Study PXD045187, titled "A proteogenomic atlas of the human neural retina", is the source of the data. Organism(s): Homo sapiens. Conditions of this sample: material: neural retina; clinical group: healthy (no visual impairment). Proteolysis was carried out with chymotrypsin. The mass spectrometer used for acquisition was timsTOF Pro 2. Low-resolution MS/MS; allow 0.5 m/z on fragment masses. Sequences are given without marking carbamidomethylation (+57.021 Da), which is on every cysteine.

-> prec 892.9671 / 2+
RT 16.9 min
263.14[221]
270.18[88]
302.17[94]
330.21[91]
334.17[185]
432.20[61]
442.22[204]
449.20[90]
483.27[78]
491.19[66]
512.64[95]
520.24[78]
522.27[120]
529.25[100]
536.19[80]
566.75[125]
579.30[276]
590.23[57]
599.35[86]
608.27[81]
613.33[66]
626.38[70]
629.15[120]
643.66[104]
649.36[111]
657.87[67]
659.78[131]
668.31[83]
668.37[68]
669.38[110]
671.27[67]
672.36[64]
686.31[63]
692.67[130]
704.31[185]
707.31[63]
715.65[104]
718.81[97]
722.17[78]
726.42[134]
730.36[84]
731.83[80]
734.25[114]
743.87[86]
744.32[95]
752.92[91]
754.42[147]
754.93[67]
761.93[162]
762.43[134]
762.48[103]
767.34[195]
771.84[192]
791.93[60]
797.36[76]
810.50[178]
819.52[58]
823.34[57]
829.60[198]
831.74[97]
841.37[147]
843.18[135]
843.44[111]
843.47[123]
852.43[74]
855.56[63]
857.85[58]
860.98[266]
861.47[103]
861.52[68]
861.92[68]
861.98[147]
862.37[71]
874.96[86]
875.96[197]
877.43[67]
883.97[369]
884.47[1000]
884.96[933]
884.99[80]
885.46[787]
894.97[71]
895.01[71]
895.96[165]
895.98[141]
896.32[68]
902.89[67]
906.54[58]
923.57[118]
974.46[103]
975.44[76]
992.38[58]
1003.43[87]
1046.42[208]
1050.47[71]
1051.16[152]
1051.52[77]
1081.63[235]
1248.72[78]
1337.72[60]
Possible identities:
  QGGAKRVIISAPSADAPM(ox) (prob. 99%)
Mods: oxidation on M18
Theoretical neutral mass: 1783.9251 Da
Precursor mass error: -3.0 ppm
Intensity explained: 16%
Bond coverage: 8 of 17
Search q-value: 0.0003
Source protein: Glyceraldehyde-3-phosphate dehydrogenase (GAPDH, P04406)
Protein positions: 113-130
Species: Homo sapiens
Cleavage: one end was not made by the enzyme
Residues the ladder does not order: Q1-K5, R6-I8, S10-A11, P12-S13, P17-M18
Peak annotations: 263.14 [y2] | 334.17 [y3] | 449.20 [y4] | 520.24 [y5] | 704.31 [y7] | 442.22 [b5] | 810.50 [b8] | 923.57 [b9] | 1081.63 [b11] | 686.31 [y7-H2O] | 906.54 [b9-NH3] | 1248.72 [b13-NH3] | 669.38 [a7] | 883.97 [precursor-H2O^2]